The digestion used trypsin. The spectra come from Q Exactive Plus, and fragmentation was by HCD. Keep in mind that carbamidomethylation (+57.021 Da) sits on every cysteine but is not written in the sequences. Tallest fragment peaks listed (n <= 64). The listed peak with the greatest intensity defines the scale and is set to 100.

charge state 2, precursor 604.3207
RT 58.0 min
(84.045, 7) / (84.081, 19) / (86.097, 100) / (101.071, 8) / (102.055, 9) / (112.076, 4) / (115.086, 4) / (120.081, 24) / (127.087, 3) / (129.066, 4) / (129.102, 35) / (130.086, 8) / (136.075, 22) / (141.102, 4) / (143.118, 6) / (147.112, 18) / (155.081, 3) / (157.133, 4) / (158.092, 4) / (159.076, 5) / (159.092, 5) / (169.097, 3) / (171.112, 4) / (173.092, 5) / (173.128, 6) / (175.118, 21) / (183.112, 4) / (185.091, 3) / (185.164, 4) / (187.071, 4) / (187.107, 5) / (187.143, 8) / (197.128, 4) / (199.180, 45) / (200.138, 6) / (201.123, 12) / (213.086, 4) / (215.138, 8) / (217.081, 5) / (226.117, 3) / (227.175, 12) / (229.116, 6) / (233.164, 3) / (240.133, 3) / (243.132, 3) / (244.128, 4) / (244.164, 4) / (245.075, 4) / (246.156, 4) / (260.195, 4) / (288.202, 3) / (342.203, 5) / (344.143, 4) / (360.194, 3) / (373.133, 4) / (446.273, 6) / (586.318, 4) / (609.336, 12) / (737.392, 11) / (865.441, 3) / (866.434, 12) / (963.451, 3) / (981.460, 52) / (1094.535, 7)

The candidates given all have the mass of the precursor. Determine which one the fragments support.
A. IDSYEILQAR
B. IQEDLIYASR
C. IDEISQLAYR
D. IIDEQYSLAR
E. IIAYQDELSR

The answer is D. How many b and y ions does each candidate match? 4 for A, 3 for B, 4 for C, 10 for D and 4 for E.

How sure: confident, 99%
Annotation: 175.118: y1 +R, 246.156: y2 +A, 446.273: y4 +SL, 609.336: y5 +Y, 737.392: y6 +Q, 866.434: y7 +E, 981.460: y8 +D, 1094.535: y9 +I, 227.175: b2 +II, 342.203: b3 +D, 158.092: y1-NH3, 360.194: y6-H2O++, 963.451: y8-H2O, 199.180: a2, 173.128: internal SL-CO, 183.112: internal SL-H2O, 201.123: internal SL, 217.081: internal DE-CO, 229.116: internal ID, 245.075: internal DE, 373.133: internal DEQ, 84.045: immonium E-H2O, 86.097: immonium L/I, 101.071: immonium Q, 102.055: immonium E, 136.075: immonium Y